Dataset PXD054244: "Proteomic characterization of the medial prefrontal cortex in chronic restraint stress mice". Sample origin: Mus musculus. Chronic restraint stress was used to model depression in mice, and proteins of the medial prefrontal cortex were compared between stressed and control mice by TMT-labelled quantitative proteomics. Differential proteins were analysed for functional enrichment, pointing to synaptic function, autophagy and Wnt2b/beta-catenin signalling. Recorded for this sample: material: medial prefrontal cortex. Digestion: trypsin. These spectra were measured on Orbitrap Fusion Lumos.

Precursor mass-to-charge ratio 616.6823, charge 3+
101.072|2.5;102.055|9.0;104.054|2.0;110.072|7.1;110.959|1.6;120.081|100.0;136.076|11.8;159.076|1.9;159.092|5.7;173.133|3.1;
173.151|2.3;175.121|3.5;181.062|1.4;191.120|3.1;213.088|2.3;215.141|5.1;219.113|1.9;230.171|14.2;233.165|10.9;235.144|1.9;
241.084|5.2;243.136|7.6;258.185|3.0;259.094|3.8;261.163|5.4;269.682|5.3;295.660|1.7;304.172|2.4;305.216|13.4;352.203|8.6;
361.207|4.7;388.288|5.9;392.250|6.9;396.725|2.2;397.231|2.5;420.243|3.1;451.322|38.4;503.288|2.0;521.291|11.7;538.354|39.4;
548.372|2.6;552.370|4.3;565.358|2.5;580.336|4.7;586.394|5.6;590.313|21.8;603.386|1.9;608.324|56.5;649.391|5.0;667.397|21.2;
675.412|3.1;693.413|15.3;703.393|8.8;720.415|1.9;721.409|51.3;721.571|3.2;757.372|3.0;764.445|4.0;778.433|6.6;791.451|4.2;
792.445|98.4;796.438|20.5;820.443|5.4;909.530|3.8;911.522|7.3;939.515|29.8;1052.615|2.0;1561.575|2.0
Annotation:
y1 451.32
y2 538.35
y2++ 269.68
y3 667.40
y4 796.44
y5 909.53
b1 392.25
b2 521.29
b3 608.32
b4 721.41
b5 792.45
b6 939.52
y3-H2O 649.39
y4-H2O 778.43
b3-H2O 590.31
b4-H2O 703.39
a4 693.41
a6 911.52
internal-AF-CO 191.12
internal-IE-CO 215.14
internal-AF 219.11
internal-FI-CO 233.17
internal-EE-H2O 241.08
internal-IE 243.14
internal-EE 259.09
internal-FI 261.16
imm. E 102.06
imm. F 120.08
whole tag 305.22
Best hit: [+304.2071]-SESIAFIEESK[+304.2071] (high)
Mods: a TMTpro tag on the N-terminus and a TMTpro tag on K11
Chemical formula: C70[13C]14H136N14[15N]4O27
Precursor mass error: +4.2 ppm
Intensity explained: 81%
Bonds covered: 10 of 10
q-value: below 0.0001
Protein: Nitric oxide synthase 1 (Nos1, Q9Z0J4)
Protein positions: 1410-1420
Taxon: Mus musculus